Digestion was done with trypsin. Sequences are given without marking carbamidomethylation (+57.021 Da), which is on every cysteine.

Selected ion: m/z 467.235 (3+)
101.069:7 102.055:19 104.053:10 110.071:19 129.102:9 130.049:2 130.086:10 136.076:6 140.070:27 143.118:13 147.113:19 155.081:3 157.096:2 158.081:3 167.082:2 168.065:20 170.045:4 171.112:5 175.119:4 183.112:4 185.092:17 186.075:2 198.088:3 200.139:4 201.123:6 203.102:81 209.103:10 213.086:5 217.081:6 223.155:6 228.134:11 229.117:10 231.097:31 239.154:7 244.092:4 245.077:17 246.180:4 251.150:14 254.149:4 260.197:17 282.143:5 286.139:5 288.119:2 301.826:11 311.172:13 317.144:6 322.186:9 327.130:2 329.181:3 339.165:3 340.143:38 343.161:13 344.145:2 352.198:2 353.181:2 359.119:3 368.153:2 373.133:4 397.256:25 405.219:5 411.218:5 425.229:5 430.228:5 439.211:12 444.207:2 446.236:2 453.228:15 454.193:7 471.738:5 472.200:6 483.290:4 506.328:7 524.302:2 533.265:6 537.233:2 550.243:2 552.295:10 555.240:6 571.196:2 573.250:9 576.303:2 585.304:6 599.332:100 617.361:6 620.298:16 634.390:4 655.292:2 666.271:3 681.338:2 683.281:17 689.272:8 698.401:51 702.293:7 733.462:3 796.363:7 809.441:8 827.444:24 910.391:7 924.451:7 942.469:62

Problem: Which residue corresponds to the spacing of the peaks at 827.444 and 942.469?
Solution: The spacing of 115.025 matches aspartate (D), whose residue mass is 115.027.

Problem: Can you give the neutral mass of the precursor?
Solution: Multiplying (m/z − 1.00728) by 3 gives a neutral mass of 1398.683 Da.

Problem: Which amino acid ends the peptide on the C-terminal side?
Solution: Lysine (K).

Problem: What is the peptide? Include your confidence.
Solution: TEGGIDEVMAHIK
Conf.: near certain

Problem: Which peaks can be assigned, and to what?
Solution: 147.113 (y1), 260.197 (y2), 397.256 (y3), 599.332 (y5), 698.401 (y6), 827.444 (y7), 942.469 (y8), 471.738 (y8^2), 585.304 (y11^2), 231.097 (b2), 288.119 (b3), 573.250 (b6), 702.293 (b7), 129.102 (y1-18), 130.086 (y1-17), 405.219 (y7-18^2), 924.451 (y8-18), 576.303 (y11-18^2), 213.086 (b2-18), 327.130 (b4-18), 555.240 (b6-18), 203.102 (a2), 143.118 (int. GI-28), 171.112 (int. GI), 201.123 (int. ID-28), 209.103 (int. AH), 217.081 (int. DE-28), 223.155 (int. HI-28), 228.134 (int. GGI), 229.117 (int. ID), 244.092 (int. EGG), 245.077 (int. DE), 251.150 (int. HI), 286.139 (int. GID), 322.186 (int. AHI), 340.143 (int. MAH), 343.161 (int. GGID), 344.145 (int. DEV), 439.211 (int. VMAH), 453.228 (int. MAHI), 102.055 (immonium E), 104.053 (immonium M), 110.071 (immonium H)

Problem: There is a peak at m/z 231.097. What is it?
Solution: That's b2 at m/z 231.097, in other words the first 2 residues (TE), charge 1+.

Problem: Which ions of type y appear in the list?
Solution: y1, y2, y3, y5, y6, y7, y8 and y11.

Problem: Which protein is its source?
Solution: Glutathione S-transferase (SMACR_12864, A0A8S8ZIX0), residues 119 to 131.